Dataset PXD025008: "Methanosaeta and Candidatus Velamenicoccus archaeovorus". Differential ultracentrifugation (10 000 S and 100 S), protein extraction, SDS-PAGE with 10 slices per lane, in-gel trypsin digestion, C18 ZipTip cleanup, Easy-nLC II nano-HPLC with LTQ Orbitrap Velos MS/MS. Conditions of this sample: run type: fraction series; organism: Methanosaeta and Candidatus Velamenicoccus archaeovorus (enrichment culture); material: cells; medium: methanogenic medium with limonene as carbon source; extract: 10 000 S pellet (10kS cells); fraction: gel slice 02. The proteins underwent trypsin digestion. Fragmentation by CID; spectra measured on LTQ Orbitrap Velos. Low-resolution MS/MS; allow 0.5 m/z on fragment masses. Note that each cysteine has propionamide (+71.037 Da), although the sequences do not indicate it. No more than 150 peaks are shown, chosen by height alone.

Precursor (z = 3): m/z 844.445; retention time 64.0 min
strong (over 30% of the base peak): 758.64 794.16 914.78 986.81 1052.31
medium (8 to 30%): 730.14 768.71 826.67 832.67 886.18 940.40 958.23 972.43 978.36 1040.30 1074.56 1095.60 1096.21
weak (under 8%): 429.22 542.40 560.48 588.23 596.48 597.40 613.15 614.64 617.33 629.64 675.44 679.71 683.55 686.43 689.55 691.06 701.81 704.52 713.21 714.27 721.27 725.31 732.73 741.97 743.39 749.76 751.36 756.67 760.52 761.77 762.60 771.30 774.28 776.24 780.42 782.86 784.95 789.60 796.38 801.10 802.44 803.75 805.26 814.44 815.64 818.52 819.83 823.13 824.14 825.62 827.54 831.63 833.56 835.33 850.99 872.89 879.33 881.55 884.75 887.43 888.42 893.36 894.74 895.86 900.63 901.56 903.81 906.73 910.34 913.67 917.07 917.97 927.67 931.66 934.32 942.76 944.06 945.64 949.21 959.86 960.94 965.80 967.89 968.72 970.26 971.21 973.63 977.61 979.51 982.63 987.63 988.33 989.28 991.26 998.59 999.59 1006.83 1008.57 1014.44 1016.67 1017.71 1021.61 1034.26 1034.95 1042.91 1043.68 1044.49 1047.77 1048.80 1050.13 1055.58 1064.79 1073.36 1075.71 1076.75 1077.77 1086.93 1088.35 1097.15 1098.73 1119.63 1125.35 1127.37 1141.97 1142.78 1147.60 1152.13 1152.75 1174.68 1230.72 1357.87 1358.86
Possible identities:
  LDISMGSGALAGTPIASSIYTHQIK, probability 99%
Elemental formula: C111H183N29O36S | Share of listed intensity explained: 47% | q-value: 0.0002
Fragment assignments:
b(5) 560.48
b(7) 704.52
y(13)²⁺ 730.14
y(14)²⁺ 758.64
y(23)³⁺ 768.71
y(6) 789.60
y(15)²⁺ 794.16
b(9) 832.67
b(9) 13C 833.56
y(17)²⁺ 886.18
y(18)²⁺ 914.78
b(10) 945.64
y(19)²⁺ 958.23
y(20)²⁺ 986.81
b(11) 1016.67
b(11) 13C 1017.71
y(21)²⁺ 1052.31
y(22)²⁺ 1095.60
y(12) 1357.87
y(12) 13C 1358.86